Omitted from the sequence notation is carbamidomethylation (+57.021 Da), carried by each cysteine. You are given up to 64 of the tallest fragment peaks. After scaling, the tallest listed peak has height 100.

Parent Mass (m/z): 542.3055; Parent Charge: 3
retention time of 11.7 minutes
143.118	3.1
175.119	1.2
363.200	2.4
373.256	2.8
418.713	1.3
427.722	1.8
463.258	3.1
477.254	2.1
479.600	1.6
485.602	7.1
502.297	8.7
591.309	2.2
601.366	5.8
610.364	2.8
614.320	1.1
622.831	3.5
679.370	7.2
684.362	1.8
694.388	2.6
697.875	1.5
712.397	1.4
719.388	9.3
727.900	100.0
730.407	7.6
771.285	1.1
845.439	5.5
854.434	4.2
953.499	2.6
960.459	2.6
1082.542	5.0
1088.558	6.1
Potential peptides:
1) AVPIRKDDEVEVVR (99%)
Elemental formula: C70H121N21O23
Precursor mass error: +0.2 ppm
Backbone bonds with an ion: 11 of 13
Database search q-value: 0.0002
Observed mass: 1623.895 Da
Order not shown by the fragments: A1-V2
Peaks accounted for:
mz,ion
175.12,y1 +R
373.26,y3 +VV
502.30,y4 +E
601.37,y5 +V
730.41,y6 +E
845.44,y7 +D
960.46,y8 +D
1088.56,y9 +K
622.83,y10^2+ +R
679.37,y11^2+ +I
727.90,y12^2+ +P
485.60,y12^3+
712.40,y6-H2O
614.32,y10-NH3^2+
719.39,y12-NH3^2+
143.12,a2
610.36,int. PIRKD

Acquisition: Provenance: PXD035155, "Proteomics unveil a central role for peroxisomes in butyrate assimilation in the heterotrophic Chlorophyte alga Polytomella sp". Taxon: Polytomella sp. SAG 198.80. Digestion: trypsin. Mass spectrometer used: Q Exactive HF.